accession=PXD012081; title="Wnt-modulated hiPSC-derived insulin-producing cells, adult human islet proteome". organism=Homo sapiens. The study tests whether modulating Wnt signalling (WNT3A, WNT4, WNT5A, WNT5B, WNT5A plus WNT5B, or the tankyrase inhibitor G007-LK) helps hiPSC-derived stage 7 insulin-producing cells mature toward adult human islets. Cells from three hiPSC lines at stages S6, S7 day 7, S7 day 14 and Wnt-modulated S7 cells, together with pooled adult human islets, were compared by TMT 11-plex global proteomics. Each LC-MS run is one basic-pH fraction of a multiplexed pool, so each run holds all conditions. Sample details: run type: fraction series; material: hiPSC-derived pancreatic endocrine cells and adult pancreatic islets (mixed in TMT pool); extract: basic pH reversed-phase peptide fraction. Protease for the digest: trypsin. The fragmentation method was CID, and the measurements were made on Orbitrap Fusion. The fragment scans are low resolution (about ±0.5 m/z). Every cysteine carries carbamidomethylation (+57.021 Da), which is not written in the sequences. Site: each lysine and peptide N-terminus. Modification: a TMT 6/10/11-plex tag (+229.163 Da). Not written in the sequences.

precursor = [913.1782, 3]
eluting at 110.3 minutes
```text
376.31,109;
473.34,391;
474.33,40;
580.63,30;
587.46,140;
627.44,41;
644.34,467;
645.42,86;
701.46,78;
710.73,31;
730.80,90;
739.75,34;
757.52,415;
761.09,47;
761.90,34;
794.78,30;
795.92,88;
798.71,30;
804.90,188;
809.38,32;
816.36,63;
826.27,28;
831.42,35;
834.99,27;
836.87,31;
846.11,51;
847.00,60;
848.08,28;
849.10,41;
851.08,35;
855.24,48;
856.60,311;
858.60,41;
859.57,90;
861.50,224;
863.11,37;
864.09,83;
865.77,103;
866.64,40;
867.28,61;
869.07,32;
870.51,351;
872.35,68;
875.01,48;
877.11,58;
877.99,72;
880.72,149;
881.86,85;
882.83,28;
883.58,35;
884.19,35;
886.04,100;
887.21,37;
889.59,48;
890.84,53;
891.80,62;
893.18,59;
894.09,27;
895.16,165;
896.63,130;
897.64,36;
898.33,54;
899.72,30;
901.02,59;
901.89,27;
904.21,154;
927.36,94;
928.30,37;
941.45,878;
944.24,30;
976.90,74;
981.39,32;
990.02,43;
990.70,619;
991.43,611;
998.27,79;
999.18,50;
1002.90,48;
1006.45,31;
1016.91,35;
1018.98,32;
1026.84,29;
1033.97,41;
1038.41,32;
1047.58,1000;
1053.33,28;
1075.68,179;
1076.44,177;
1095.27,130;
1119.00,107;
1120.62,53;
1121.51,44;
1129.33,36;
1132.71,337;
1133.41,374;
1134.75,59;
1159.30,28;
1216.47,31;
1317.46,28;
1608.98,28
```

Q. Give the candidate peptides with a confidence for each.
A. KNPPTYSSSTSMAAVIGNPK
Reliability: confident
Not ruled out: none close

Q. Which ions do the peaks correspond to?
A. 376.31 is y(1) | 473.34 is y(2) | 474.33 is y(2) iso1 | 587.46 is b(1) or y(3) | 627.44 is y(4)-NH3 | 644.34 is y(4) | 645.42 is y(4) iso1 | 701.46 is b(2) | 757.52 is y(5) | 795.92 is b(11)-H2O++ | 804.90 is b(11)++ | 856.60 is y(6) | 861.50 is b(12)-H2O++ | 870.51 is b(12)++ | 941.45 is b(14)++ | 991.43 is b(15)++ | 1047.58 is b(16)++ | 1133.41 is b(18)++ | 1608.98 is b(11)

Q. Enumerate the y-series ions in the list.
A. y1, y2, y4, y5 and y6.

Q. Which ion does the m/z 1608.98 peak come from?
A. The annotation at m/z 1608.98 is b(11), which stands for the first 11 residues (KNPPTYSSSTS), charge 1+.

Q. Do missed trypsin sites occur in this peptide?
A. The sequence shows 1: after K1.

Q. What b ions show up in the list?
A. b2, b11, b12, b14, b15, b16 and b18.